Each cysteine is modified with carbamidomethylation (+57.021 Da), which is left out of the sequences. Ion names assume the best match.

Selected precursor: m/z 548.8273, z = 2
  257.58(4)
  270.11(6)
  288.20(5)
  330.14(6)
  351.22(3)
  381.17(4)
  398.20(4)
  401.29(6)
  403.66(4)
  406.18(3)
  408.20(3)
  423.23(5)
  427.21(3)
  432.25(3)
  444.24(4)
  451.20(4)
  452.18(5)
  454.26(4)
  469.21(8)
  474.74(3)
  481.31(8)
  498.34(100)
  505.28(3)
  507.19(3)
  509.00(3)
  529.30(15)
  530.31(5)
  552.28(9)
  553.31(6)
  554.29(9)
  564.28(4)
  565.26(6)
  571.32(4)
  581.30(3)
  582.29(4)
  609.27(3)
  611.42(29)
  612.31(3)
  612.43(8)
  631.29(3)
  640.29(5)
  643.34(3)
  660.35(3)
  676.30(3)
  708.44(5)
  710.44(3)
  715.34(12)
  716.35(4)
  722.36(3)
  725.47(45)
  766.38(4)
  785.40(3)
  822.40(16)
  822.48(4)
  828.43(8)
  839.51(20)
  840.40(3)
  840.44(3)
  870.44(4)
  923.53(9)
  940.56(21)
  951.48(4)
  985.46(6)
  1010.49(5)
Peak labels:
288.20 y2
401.29 y3
498.34 y4
611.42 y5
725.47 y6
839.51 y7
940.56 y8
481.31 y4-NH3
708.44 y6-NH3
822.48 y7-NH3
923.53 y8-NH3
469.21 b5-NH3
581.30 b6-H2O
582.29 b6-NH3
330.14 internal-TNN
Rank 1: GVTNNIPLLR, probability 99%
Chemical formula: C48H85N15O14; Theoretical neutral mass: 1095.6400 Da; Measured neutral mass: 1095.640 Da; Order not shown by the fragments: G1-V2, L9-R10

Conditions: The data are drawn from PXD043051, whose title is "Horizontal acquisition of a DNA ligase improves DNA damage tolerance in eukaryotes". organism=Adineta vaga. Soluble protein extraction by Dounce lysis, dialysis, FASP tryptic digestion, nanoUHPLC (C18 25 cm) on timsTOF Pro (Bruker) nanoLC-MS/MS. Sample conditions: material: whole animal soluble protein extract. Digestion protease: trypsin. Measured on timsTOF Pro.